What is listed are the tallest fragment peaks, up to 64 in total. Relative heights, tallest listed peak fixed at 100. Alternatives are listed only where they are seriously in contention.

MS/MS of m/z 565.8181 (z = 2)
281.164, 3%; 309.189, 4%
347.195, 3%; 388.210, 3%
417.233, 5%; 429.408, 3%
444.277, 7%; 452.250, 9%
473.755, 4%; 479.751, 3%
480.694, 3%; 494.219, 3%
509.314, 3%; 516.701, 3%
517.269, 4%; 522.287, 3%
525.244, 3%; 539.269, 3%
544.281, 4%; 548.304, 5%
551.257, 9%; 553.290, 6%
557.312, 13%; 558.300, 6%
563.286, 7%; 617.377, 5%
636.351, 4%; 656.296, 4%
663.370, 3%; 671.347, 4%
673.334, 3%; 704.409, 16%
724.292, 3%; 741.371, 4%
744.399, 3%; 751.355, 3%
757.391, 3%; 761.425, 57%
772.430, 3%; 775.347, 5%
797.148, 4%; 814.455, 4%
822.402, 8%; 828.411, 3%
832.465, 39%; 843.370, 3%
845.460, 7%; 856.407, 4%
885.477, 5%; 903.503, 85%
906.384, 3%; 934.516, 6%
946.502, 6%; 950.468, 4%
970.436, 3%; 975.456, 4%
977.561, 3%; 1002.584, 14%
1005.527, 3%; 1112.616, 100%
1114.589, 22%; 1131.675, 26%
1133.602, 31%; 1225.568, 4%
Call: QVAAGSSNLKR (near certain, 99%)
Mods: none; Monoisotopic mass: 1129.6204 Da; Matched intensity: 41%; Cleavages seen: 7 of 10; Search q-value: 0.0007; Protein's organism: Homo sapiens; Observed mass: 1129.622 Da; Peptide ends: one end was not made by the enzyme
Ions assigned:
mz,ion
281.164,b3-H2O
309.189,y5++
452.250,y9++
557.312,precursor-NH3++
617.377,y5
704.409,y6
744.399,y7-NH3
761.425,y7
814.455,y8-H2O
828.411,b9
832.465,y8
885.477,y9-H2O
903.503,y9
1002.584,y10

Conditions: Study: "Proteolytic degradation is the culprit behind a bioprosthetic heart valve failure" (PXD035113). Derived from Homo sapiens. Proteolytic enzyme: trypsin. Instrument = maXis.